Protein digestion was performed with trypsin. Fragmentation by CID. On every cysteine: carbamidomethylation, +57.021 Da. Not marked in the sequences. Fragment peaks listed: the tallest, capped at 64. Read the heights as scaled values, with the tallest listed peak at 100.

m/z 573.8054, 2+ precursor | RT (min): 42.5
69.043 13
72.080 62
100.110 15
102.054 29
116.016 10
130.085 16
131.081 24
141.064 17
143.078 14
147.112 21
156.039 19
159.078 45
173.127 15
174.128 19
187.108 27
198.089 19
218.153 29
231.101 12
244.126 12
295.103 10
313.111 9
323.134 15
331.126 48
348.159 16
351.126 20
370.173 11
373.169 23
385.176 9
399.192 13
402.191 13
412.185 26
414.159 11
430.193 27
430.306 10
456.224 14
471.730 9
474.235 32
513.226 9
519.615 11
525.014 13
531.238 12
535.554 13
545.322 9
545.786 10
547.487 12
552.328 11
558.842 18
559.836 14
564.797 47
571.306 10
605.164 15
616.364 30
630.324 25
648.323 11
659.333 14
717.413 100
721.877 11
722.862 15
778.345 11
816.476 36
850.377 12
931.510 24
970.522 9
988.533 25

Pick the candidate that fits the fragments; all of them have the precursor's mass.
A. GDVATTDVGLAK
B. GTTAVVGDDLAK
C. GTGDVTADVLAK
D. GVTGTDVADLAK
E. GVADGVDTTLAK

C - GTGDVTADVLAK.

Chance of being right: 99%
Assignments: y1 at 147.112, y2 at 218.153, y4 at 430.306, y5 at 545.322, y6 at 616.364, y7 at 717.413, y8 at 816.476, y9 at 931.510, y10 at 988.533, b2 at 159.078, b4 at 331.126, b5 at 430.193, b6 at 531.238, y1-NH3 at 130.085, y10-H2O at 970.522, b2-H2O at 141.064, b3-H2O at 198.089, b4-H2O at 313.111, b5-H2O at 412.185, b6-H2O at 513.226, a2 at 131.081, prec-H2O²⁺ at 564.797, int TGDV at 373.169, imm(V) at 72.080